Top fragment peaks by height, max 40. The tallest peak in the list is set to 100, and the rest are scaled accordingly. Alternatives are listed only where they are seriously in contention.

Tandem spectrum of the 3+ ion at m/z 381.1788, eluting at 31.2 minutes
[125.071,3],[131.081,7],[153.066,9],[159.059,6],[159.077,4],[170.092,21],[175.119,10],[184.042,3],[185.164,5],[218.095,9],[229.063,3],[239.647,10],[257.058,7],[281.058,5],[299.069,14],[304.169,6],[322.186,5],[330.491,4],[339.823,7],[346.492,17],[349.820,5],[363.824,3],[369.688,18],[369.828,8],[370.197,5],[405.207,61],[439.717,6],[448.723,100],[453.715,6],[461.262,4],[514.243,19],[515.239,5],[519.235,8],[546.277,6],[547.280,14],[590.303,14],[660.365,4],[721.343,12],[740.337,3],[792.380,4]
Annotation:
mz,ion
131.081,int. SA-CO
159.077,int. SA
175.119,y1+
218.095,a2+
229.063,b2-NH3+
239.647,y3++
304.169,y4++
322.186,y2+
369.688,y5++
405.207,y6++
439.717,y7-H2O++
448.723,y7++
461.262,y3-NH3+
514.243,y8++
590.303,y4-NH3+
721.343,y5-NH3+
792.380,y6-NH3+
Plausible peptides:
* NMSAMERFR	99%
PTMs: none
Elemental formula: C46H76N16O14S2
Theoretical neutral mass: 1140.5168 Da
Precursor error: -2.0 ppm
Explained intensity: 63%
Protein's organism: Homo sapiens
Order taken from the database: none

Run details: Sample from Homo sapiens. Enzyme used for proteolysis: trypsin. Note that fragmentation was by HCD.